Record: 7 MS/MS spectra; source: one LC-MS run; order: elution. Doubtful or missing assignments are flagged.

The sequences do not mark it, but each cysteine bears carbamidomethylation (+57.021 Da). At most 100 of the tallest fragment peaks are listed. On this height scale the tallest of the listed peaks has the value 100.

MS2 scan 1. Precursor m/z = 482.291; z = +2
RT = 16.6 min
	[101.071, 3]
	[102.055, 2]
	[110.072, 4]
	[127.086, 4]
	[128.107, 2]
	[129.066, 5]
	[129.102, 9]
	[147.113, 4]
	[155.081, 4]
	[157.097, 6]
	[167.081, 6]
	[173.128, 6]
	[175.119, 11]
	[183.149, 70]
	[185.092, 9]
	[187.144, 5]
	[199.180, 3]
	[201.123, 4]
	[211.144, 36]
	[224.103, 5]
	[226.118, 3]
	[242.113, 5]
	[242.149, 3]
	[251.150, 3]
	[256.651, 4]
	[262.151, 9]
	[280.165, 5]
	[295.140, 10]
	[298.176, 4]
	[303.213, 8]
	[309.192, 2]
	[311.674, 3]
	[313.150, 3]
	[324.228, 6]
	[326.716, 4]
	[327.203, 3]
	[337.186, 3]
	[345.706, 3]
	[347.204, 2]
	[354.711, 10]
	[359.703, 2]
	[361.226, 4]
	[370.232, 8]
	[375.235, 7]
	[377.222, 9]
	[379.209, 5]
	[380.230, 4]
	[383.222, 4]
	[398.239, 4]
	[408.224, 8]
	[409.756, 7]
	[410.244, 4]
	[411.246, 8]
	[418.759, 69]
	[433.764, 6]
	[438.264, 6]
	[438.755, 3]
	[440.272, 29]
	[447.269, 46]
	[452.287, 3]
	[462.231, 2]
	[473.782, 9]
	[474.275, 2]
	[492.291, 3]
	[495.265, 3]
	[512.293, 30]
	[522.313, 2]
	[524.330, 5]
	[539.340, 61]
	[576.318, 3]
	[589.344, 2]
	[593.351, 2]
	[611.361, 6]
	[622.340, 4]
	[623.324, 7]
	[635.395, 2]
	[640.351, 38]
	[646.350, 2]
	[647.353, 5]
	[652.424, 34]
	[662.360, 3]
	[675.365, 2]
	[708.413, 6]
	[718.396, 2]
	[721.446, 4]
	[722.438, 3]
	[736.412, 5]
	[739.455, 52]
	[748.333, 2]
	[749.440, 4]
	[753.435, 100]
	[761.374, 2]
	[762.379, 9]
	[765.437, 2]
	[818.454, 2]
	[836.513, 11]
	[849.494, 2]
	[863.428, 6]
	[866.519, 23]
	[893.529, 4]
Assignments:
mz,ion
175.119,y1
262.151,y2
375.235,y3
512.293,y4
256.651,y4^2
640.351,y5
753.435,y6
377.222,y6^2
866.519,y7
433.764,y7^2
211.144,b2
324.228,b3
452.287,b4
589.344,b5
495.265,y4-17
622.340,y5-18
623.324,y5-17
311.674,y5-18^2
736.412,y6-17
849.494,y7-17
183.149,a2
473.782,precursor-17^2
379.209,LQH internal
492.291,ILQH internal
101.071,imm. Q
110.072,imm. H
Proposed peptide: PILQHISR
Est. probability: 99%
Chemical formula: C43H74N14O11
Calculated monoisotopic mass: 962.5661 Da
Backbone bonds with an ion: 7 of 7
Measured neutral mass: 962.567 Da
Order not shown by the fragments: none

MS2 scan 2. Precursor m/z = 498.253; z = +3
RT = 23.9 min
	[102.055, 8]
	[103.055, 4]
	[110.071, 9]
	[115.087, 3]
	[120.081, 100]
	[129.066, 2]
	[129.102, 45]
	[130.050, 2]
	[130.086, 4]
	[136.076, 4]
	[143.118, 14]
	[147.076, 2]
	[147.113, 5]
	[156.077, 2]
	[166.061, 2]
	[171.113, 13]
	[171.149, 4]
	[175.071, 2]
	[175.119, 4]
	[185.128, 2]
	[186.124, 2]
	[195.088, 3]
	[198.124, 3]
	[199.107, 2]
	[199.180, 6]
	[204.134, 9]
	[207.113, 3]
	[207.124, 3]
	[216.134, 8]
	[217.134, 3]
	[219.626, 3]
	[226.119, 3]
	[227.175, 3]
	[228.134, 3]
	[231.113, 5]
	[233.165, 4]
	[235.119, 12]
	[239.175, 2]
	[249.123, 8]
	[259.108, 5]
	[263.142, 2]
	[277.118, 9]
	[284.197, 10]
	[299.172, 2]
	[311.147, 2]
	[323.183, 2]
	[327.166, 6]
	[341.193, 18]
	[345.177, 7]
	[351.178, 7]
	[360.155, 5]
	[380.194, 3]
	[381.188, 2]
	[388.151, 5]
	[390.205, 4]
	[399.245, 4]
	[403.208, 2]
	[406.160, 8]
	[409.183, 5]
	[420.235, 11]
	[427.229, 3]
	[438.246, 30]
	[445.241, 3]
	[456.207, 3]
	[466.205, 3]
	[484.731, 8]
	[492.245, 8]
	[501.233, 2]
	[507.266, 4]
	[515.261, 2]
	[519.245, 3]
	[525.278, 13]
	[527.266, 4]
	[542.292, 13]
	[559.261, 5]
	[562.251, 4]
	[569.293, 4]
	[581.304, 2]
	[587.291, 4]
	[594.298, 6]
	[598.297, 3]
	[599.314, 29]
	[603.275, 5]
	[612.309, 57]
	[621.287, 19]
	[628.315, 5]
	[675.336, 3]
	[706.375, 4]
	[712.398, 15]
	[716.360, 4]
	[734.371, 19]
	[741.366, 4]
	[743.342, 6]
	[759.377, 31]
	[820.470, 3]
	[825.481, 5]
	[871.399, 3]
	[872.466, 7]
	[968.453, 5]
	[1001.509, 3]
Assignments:
mz,ion
147.113,y1
204.134,y2
341.193,y3
438.246,y4
219.626,y4^2
525.278,y5
263.142,y5^2
612.309,y6
759.377,y7
380.194,y7^2
872.466,y8
1001.509,y9
216.134,b2
345.177,b3
492.245,b4
621.287,b5
311.147,b5^2
734.371,b6
129.102,y1-18
130.086,y1-17
186.124,y2-18
323.183,y3-18
420.235,y4-18
507.266,y5-18
594.298,y6-18
741.366,y7-18
198.124,b2-18
199.107,b2-17
327.166,b3-18
603.275,b5-18
716.360,b6-18
519.245,b9-18^2
706.375,a6
147.076,SS-28 internal
175.071,SS internal
195.088,HG internal
207.124,PH-28 internal
235.119,PH internal
249.123,EF-28 internal
259.108,EF-18 internal
277.118,EF internal
388.151,EFQ(+0.98)-18 internal
390.205,FQ(+0.98)L internal
406.160,EFQ(+0.98) internal
409.183,SSPH internal
102.055,imm. E
110.071,imm. H
120.081,imm. F
Proposed peptide: SKEFQ(+0.98)LFSSPHGK
Est. probability: 99%
Chemical formula: C68H101N17O21
Calculated monoisotopic mass: 1491.7358 Da
Backbone bonds with an ion: 11 of 12
Measured neutral mass: 1491.737 Da
Order not shown by the fragments: S1-K2

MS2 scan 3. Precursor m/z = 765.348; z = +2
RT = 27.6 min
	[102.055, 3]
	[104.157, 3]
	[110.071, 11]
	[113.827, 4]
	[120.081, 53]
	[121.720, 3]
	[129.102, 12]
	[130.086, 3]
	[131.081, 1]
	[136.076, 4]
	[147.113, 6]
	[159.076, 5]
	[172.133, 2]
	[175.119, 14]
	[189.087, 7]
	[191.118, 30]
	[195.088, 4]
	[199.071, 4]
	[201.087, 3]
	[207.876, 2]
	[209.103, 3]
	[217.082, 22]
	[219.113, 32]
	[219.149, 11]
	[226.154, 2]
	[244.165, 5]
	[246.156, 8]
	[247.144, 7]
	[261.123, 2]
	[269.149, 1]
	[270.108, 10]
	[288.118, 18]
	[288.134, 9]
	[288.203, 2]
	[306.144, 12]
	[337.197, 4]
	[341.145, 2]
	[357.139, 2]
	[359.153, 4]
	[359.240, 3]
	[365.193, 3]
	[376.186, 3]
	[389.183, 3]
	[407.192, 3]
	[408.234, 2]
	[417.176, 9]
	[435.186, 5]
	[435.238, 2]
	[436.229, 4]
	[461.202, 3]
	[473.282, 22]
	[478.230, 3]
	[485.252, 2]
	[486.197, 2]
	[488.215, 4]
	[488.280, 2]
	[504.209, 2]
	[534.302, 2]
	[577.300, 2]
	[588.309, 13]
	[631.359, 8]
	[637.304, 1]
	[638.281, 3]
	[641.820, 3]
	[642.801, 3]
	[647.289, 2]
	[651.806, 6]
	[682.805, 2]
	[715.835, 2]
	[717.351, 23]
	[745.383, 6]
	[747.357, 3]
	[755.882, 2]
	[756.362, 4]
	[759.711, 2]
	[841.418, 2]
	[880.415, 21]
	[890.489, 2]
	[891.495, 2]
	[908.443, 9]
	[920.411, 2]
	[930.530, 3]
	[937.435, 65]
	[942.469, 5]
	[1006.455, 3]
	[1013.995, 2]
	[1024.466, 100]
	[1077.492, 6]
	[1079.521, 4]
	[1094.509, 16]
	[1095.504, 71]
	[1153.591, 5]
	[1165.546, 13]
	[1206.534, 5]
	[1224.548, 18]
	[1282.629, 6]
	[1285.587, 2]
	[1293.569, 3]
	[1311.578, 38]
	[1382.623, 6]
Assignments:
mz,ion
175.119,y1
246.156,y2
359.240,y3
473.282,y4
588.309,y5
717.351,y6
880.415,y7
937.435,y8
1024.466,y9
1095.504,y10
1224.548,y11
1311.578,y12
1382.623,y13
219.113,b2
306.144,b3
435.186,b4
920.411,y8-17
1006.455,y9-18
1077.492,y10-18
1206.534,y11-18
1293.569,y12-18
647.289,y12-18^2
682.805,y13-18^2
288.134,b3-18
417.176,b4-18
488.215,b5-18
191.118,a2
407.192,a4
131.081,AS-28 internal
159.076,AS internal
189.087,SE-28 internal
199.071,SE-18 internal
201.087,EA internal
217.082,SE internal
270.108,ASE-18 internal
288.118,ASE internal
359.153,ASEA internal
102.055,imm. E
120.081,imm. F
136.076,imm. Y
Proposed peptide: FASEASGYQ(+0.98)DNIAR
Est. probability: 99%
Chemical formula: C65H96N18O25
Calculated monoisotopic mass: 1528.6794 Da
Backbone bonds with an ion: 13 of 13
Measured neutral mass: 1528.681 Da
Order not shown by the fragments: none

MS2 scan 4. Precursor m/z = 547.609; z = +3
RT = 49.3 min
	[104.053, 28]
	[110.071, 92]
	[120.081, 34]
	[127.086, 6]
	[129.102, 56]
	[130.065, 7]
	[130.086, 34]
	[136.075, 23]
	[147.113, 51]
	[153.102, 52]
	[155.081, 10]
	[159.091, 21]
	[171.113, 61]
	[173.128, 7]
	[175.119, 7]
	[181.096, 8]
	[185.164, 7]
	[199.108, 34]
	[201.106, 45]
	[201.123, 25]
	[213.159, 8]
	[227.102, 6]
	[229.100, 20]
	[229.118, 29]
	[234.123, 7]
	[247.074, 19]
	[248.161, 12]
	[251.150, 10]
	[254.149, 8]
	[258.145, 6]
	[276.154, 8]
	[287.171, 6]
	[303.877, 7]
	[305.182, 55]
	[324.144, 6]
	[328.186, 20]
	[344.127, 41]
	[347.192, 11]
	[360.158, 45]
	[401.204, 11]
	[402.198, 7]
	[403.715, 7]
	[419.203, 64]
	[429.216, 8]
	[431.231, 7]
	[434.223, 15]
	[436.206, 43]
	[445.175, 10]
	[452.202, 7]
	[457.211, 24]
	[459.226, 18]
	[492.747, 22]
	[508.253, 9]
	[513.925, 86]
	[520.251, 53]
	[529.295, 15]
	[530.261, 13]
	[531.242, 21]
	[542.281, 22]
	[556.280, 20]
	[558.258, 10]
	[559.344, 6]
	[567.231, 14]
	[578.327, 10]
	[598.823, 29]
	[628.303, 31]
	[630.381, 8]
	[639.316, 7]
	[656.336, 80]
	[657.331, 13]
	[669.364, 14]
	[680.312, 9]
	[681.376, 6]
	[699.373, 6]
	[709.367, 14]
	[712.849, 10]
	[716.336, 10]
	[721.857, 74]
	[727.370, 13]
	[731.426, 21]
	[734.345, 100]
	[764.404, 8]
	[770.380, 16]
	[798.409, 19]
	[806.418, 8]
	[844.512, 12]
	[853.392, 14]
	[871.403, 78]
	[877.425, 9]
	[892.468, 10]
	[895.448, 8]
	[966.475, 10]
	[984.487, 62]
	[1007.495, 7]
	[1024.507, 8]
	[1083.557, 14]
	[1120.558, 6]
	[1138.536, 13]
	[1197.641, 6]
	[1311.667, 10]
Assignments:
mz,ion
147.113,y1
248.161,y2
305.182,y3
734.345,y6
871.403,y7
436.206,y7^2
984.487,y8
492.747,y8^2
1083.557,y9
542.281,y9^2
598.823,y10^2
1311.667,y11
656.336,y11^2
721.857,y12^2
770.380,y13^2
513.925,y13^3
199.108,b2
445.175,b4
558.258,b5
657.331,b6
129.102,y1-18
130.086,y1-17
287.171,y3-18
402.198,y4-18
530.261,y5-18
531.242,y5-17
716.336,y6-18
853.392,y7-18
966.475,y8-18
712.849,y12-18^2
181.096,b2-18
639.316,b6-18
171.113,a2
185.164,LV-28 internal
201.106,PM-28 internal
201.123,DL-28 internal
213.159,LV internal
229.100,PM internal
229.118,DL internal
247.074,MD internal
251.150,LH internal
324.144,HW internal
328.186,DLV internal
344.127,PMD internal
360.158,MDL internal
452.202,HWQ internal
457.211,PMDL internal
459.226,MDLV internal
556.280,PMDLV internal
567.231,HWQN(+0.98) internal
669.364,PMDLVL internal
104.053,imm. M
110.071,imm. H
159.091,imm. W
Proposed peptide: TPMDLVLHWQN(+0.98)GTK
Est. probability: 95%
Chemical formula: C73H113N19O22S
Calculated monoisotopic mass: 1639.8028 Da
Backbone bonds with an ion: 11 of 13
Measured neutral mass: 1639.805 Da
Order not shown by the fragments: W9-N11

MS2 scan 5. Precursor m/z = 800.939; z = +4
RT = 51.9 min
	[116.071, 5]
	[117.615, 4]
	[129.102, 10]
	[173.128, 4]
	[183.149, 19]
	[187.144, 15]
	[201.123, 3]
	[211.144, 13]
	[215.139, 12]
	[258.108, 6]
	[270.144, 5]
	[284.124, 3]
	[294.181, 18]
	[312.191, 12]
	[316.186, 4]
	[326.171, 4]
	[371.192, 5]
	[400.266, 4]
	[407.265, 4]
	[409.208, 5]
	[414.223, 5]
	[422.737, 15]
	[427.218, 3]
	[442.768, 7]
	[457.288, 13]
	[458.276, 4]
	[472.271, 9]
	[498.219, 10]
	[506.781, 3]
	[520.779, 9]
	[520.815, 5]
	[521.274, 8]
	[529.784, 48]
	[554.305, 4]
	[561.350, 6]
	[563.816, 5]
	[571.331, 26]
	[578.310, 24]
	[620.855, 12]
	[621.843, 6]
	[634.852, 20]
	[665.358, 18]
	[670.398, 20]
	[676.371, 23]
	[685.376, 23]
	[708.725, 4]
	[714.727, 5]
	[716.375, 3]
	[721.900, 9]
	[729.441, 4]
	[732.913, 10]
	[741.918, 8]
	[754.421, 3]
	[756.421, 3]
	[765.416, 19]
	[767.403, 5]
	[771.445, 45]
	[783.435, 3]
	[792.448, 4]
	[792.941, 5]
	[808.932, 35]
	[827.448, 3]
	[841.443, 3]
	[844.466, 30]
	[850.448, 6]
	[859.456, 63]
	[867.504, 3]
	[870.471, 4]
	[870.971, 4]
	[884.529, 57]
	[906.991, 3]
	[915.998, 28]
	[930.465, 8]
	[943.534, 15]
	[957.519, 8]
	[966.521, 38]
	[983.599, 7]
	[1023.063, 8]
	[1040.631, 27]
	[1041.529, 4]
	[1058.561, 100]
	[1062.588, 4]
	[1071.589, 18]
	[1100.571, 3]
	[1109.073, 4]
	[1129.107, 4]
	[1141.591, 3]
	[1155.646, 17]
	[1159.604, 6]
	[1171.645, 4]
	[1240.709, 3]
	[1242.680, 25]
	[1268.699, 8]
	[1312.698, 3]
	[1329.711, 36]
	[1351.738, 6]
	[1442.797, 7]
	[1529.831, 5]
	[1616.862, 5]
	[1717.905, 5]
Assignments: no assignments
Proposed peptide: not identified
Measured neutral mass: 3199.727 Da

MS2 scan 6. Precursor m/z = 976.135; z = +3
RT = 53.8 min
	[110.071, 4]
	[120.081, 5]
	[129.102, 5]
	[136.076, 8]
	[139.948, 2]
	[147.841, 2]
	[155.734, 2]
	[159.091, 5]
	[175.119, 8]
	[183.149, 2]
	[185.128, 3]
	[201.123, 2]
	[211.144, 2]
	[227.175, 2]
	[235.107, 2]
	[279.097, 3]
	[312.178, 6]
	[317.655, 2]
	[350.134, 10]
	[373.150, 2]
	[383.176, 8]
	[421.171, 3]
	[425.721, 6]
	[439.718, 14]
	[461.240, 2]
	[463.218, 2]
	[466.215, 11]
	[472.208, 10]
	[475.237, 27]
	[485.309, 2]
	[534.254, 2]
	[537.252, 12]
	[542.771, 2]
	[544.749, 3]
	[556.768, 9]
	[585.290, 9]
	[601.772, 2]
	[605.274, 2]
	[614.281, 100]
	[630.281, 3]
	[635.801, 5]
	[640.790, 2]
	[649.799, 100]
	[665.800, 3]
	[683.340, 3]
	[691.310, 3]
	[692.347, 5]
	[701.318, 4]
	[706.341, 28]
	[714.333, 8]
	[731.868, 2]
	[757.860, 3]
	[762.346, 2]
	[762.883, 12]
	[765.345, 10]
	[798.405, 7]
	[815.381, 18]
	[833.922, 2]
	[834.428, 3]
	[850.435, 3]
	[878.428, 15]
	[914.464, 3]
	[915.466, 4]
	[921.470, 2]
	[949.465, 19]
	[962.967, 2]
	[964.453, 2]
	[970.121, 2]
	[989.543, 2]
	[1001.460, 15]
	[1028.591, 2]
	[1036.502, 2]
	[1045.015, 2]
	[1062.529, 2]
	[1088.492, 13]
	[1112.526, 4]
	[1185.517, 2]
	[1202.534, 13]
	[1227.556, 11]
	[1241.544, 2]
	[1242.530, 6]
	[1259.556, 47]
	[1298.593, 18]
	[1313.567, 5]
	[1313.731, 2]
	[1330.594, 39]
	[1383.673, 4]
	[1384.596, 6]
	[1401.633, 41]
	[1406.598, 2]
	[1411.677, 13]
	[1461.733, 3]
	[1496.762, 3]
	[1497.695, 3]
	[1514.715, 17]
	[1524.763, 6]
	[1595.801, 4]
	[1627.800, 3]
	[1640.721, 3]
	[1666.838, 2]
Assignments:
mz,ion
175.119,y1
312.178,y2
472.208,y3
585.290,y4
714.333,y5
815.381,y6
1001.460,y7
1088.492,y8
544.749,y8^2
1202.534,y9
601.772,y9^2
1259.556,y10
630.281,y10^2
1330.594,y11
665.800,y11^2
1401.633,y12
701.318,y12^2
1514.715,y13
757.860,y13^2
1627.800,y14
466.215,b4
537.252,b5
317.655,b6^2
765.345,b7
383.176,b7^2
878.428,b8
439.718,b8^2
949.465,b9
475.237,b9^2
1112.526,b10
556.768,b10^2
1227.556,b11
614.281,b11^2
1298.593,b12
649.799,b12^2
1411.677,b13
706.341,b13^2
1524.763,b14
762.883,b14^2
1595.801,b15
798.405,b15^2
1666.838,b16
833.922,b16^2
962.967,b19^2
1185.517,y9-17
1241.544,y10-18
1242.530,y10-17
1313.567,y11-17
1384.596,y12-17
1497.695,y13-17
605.274,b11-18^2
640.790,b12-18^2
850.435,a8
921.470,a9
1383.673,a13
1496.762,a14
970.121,precursor-17^3
185.128,IA internal
227.175,LL internal
235.107,AY internal
279.097,YD internal
350.134,AYD internal
421.171,AYDA internal
463.218,IAYD internal
691.310,PMIAYD internal
110.071,imm. H
136.076,imm. Y
159.091,imm. W
834.428,b16^2 iso1
Proposed peptide: RGHDAPMIAYDALLAAGNSWTELCHR isolated at M+1
Est. probability: 99%
Chemical formula: C126H193N39O38S2
Calculated monoisotopic mass: 2924.3810 Da
Backbone bonds with an ion: 22 of 25
Measured neutral mass: 2925.383 Da (M+1 peak)
Order not shown by the fragments: R1-D4

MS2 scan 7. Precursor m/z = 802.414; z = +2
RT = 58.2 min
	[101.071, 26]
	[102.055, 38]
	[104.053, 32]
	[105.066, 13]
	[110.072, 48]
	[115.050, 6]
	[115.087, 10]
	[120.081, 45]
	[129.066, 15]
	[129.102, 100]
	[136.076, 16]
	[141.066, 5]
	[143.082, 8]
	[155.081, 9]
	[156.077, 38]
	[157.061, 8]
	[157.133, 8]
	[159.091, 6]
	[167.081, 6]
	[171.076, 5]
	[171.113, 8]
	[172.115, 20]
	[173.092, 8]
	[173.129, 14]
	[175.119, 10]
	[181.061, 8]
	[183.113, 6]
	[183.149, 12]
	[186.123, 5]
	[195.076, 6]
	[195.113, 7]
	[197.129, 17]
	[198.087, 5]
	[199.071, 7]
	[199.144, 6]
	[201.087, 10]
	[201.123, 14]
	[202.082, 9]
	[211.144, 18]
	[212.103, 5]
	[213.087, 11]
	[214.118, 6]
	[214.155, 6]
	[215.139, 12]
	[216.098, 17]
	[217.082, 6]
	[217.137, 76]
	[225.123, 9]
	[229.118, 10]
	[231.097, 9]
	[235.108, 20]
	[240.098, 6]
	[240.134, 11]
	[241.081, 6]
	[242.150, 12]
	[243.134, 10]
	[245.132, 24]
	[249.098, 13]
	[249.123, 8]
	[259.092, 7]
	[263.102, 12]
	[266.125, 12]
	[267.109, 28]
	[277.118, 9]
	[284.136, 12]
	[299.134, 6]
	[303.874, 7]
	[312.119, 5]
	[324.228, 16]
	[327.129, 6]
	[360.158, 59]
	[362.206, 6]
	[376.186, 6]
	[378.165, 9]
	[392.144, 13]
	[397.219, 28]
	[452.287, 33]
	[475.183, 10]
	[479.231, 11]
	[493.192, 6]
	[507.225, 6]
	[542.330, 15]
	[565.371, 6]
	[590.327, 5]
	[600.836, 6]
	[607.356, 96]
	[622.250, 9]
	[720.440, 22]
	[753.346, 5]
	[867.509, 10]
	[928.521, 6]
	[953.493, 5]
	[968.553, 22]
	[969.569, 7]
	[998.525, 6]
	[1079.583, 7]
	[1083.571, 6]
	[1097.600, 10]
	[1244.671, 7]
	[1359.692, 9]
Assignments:
mz,ion
156.077,y1
284.136,y2
397.219,y3
607.356,y5
720.440,y6
867.509,y7
968.553,y8
1097.600,y9
1244.671,y10
1359.692,y11
245.132,b2
360.158,b3
507.225,b4
266.125,y2-18
267.109,y2-17
590.327,y5-17
1079.583,y9-18
217.137,a2
479.231,a4
324.228,LPI internal
362.206,TFL internal
376.186,LDF internal
378.165,FET internal
392.144,DFE internal
452.287,PILQ internal
493.192,DFET internal
101.071,imm. Q
102.055,imm. E
104.053,imm. M
110.072,imm. H
120.081,imm. F
Proposed peptide: MLDFETFLPILQH
Est. probability: 99%
Chemical formula: C76H114N16O20S
Calculated monoisotopic mass: 1602.8116 Da
Backbone bonds with an ion: 10 of 12
Measured neutral mass: 1602.813 Da
Order not shown by the fragments: M1-L2, P9-I10

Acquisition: In terms of species, the sample is from Homo sapiens. Recorded for this sample: material: right atrium biopsy; clinical group: mitral valve regurgitation; fraction: 5. Proteins were subjected to digestion with trypsin. Precursors were fragmented using HCD; instrument: Q Exactive.